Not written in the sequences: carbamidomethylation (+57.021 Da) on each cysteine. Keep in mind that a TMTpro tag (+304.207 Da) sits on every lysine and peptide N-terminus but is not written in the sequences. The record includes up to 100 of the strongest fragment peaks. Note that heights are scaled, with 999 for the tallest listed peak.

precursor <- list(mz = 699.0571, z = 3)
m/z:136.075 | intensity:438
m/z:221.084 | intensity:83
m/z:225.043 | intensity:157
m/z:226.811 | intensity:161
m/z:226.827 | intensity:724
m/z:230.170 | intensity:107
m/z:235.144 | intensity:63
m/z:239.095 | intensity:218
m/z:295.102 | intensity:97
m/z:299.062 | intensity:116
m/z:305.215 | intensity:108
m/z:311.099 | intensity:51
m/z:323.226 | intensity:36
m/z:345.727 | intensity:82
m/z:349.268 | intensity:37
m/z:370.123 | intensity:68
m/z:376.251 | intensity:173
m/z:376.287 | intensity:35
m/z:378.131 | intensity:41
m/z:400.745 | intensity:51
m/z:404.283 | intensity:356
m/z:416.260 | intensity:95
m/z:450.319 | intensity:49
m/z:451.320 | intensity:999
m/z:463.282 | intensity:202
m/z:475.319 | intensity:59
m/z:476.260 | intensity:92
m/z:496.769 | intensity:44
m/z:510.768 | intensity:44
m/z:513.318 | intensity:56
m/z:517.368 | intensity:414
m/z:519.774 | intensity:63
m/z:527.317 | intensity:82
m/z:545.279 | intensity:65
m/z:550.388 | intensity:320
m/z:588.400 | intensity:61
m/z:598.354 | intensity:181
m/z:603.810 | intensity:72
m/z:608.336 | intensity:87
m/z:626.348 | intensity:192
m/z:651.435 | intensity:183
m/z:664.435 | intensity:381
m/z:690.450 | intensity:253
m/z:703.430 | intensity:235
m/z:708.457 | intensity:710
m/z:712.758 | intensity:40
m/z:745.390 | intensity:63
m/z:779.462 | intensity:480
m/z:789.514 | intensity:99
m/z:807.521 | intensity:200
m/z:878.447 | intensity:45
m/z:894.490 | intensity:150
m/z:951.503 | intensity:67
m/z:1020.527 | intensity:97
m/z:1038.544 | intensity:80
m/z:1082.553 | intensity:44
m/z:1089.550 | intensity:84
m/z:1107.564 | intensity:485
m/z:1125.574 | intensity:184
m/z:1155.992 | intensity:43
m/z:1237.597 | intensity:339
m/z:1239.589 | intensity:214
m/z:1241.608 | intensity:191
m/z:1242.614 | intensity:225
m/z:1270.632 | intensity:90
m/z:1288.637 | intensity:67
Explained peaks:
| m/z | ion |
|---|---|
| 451.320 | y1 |
| 550.388 | y2 |
| 651.435 | y3 |
| 708.457 | y4 |
| 807.521 | y5 |
| 404.283 | b1 |
| 517.368 | b2 |
| 664.435 | b3 |
| 779.462 | b4 |
| 894.490 | b5 |
| 951.503 | b6 |
| 1038.544 | b7 |
| 1125.574 | b8 |
| 1288.637 | b9 |
| 690.450 | y4-H2O |
| 345.727 | y4-H2O++ |
| 789.514 | y5-H2O |
| 1020.527 | b7-H2O |
| 1107.564 | b8-H2O |
| 1270.632 | b9-H2O |
| 376.287 | a1 |
| 378.131 | FDN(deam) internal |
| 136.075 | immonium Y |
| 305.215 | cleaved tag |
Possible identities:
  VLFDN(deam)GSSYVGTVK, probability 0.99
Modified residues: deamidation on N5 | Molecular formula: C83[13C]14H153N17[15N]4O29 | Precursor mass error: +0.0 ppm | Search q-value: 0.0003 | From protein: Bdellovibrio beta-sandwich domain-containing protein (Bd1045, Q6MP23) | Residues: 213-226 | Measured neutral mass: 2094.149 Da

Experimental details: Proteins were subjected to digestion with trypsin. The measurements were made on Orbitrap Fusion Lumos.